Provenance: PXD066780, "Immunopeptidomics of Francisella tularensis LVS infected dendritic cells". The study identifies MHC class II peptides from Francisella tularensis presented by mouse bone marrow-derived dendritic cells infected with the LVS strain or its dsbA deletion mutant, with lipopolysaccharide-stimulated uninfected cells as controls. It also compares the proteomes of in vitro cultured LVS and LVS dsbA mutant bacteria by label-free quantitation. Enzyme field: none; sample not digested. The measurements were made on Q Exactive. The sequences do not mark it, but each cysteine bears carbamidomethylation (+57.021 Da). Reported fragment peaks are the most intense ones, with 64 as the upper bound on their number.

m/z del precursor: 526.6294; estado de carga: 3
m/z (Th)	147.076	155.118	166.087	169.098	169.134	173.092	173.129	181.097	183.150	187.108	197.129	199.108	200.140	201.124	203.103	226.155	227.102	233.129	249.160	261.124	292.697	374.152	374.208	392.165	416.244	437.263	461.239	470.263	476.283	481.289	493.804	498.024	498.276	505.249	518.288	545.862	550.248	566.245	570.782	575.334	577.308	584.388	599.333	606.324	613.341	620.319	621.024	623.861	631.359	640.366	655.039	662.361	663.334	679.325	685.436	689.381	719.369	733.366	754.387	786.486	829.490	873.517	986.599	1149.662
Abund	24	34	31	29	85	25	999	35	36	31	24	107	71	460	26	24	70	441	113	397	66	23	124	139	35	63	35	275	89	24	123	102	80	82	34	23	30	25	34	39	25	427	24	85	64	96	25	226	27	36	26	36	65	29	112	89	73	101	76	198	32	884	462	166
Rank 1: TVMPYISTTPAKLR (99%)
Modifications: none
Molecular formula: C71H120N18O20S
Theoretical neutral mass: 1576.8647 Da
Share of listed intensity explained: 75%
Bonds covered: 8 of 13
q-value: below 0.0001
Protein match: Integrin beta-1 (Itgb1, P09055)
Position in protein: 191-204
Stretches of unproven order: T1-V2, P10-R14
Peak annotations:
173.129  a2+
873.517  y8+
986.599  y9+
201.124  b2+
233.129  int(PY-CO)
584.388  y5+
261.124  int(PY)
623.861  y11++
786.486  y7+
1149.662  y10+
392.165  int(MPY)
374.208  int(PYI)
493.804  y9++
685.436  y6+
199.108  int(TP)
689.381  y12++
505.249  int(MPYI)
200.140  y3-NH3++
292.697  y5++
663.334  int(PYISTT)
437.263  y8++
575.334  y10++
181.097  int(TP-H2O)
461.239  int(PYIS)
416.244  y11+++
169.098  int(PA)
203.103  int(TT)